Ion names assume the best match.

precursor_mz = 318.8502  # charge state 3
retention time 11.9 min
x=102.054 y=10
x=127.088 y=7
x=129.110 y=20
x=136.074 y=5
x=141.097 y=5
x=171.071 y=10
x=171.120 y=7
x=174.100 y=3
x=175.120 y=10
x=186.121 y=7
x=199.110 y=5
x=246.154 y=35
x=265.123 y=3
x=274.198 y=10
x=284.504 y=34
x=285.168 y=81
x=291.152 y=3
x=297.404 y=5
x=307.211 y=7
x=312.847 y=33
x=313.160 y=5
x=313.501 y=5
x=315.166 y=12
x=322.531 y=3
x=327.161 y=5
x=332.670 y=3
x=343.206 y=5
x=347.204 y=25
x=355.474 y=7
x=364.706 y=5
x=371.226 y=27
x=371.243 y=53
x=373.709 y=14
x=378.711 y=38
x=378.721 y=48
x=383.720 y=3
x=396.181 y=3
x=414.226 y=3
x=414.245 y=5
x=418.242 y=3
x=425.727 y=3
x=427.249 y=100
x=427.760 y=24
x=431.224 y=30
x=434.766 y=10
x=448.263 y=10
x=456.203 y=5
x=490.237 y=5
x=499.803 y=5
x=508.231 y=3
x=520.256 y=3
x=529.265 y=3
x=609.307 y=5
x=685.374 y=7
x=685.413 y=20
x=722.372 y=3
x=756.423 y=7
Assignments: 427.249 [y8^2+], 285.168 [y8^3+], 371.243 [y3], 378.721 [y7^2+], 312.847 [p-18^3+], 685.413 [y6], 315.166 [internal GEK], 102.054 [imm E], 175.120 [y1], 274.198 [y2], 186.121 [y3^2+], 756.423 [y7], 199.110 [b2], 327.161 [b4], 343.206 [y6^2+], 456.203 [b5], 332.670 [b7-17^2+], 418.242 [y8-18^2+]
Leading candidate: TPAGEKPVR, 0.99
Modified residues: none; Formula: C41H71N13O13; Precursor error: -0.7 ppm; Matched intensity: 51%; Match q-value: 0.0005; Observed mass: 953.529 Da; Stretches of unproven order: none

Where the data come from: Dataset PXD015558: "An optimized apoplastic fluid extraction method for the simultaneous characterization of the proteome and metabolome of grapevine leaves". Organism of origin: Vitis vinifera. Conditions of this sample: material: leaf apoplastic fluid; extract: apoplastic proteins, methanol/ammonium acetate precipitated, in-gel trypsin digest. Enzyme used for proteolysis: trypsin. MS/MS acquired on TripleTOF 6600.